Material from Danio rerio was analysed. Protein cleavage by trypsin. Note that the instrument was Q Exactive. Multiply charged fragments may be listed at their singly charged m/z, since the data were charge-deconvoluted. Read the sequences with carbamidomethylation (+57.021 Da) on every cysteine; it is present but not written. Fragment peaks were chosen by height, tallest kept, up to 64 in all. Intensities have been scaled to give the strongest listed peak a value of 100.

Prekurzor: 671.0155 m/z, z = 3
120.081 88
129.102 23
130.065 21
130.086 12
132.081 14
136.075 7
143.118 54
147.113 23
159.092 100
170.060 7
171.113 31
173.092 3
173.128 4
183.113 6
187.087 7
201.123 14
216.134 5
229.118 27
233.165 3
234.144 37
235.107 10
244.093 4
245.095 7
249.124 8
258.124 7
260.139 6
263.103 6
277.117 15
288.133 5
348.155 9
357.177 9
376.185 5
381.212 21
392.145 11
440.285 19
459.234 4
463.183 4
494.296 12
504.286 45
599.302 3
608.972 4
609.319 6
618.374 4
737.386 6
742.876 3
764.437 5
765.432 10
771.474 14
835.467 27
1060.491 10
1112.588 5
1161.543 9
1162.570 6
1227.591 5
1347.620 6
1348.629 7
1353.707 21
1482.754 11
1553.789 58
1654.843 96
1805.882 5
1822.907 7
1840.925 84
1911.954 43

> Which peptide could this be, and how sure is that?
VAWTAEERAFIQDIFSK - firm

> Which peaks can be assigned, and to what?
imm(F) (120.081) | y1-H2O (129.102) | y1-NH3 (130.086) | a2 (143.118) | y1 (147.113) | imm(W) (159.092) | b2 (171.113) | internal-TA (173.092) | internal-DI-CO (201.123) | y2-H2O (216.134) | internal-DI (229.118) | y2 (234.144) | internal-FS (235.107) | internal-QD (244.093) | internal-AW (258.124) | internal-WT-CO (260.139) | internal-WT (288.133) | internal-IQD (357.177) | internal-DIF (376.185) | y3 (381.212) | y4 (494.296) | y5 (609.319) | y6 (737.386) | y11 (1353.707) | y12 (1482.754) | y13 (1553.789) | y14 (1654.843) | y15-H2O (1822.907) | y15 (1840.925) | y16 (1911.954)

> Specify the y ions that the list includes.
y1, y2, y3, y4, y5, y6, y11, y12, y13, y14, y15 and y16.

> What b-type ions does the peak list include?
b2.